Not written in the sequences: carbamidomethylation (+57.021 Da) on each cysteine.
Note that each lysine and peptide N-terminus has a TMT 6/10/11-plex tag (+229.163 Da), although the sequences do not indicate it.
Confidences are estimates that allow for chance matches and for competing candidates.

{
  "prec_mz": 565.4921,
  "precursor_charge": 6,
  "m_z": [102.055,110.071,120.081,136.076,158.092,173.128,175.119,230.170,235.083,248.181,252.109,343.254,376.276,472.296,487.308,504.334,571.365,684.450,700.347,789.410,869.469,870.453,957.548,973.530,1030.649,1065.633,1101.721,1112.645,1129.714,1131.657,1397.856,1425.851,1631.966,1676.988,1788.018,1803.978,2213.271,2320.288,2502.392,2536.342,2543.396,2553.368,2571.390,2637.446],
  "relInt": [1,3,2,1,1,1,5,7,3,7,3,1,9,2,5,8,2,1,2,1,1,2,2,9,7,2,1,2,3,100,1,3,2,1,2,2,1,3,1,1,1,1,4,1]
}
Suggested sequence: NHSTVTVEEAKAEKETELSLQK
Confidence: 0.60
Competing matches: another sequence or form - 0.40
Observed mass: 3386.909 Da
Assigned peaks:
376.28  y1
504.33  y2
230.17  intact tag
487.31  y2-NH3
2571.39  b17
110.07  imm(H)
869.47  b6
2502.39  y16-NH3
102.06  imm(E)
2543.40  a17
2553.37  b17-H2O

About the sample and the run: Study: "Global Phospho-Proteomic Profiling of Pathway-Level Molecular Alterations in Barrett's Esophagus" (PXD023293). Species of origin: Homo sapiens. The sample: material: esophageal biopsy; multiplexed: Barrett's esophagus, paired adjacent normal and non-Barrett's control biopsies. The peptides come from proteins digested with trypsin. Run on Q Exactive HF-X. Fragments with a clear isotope pattern were recalculated as singly charged ions.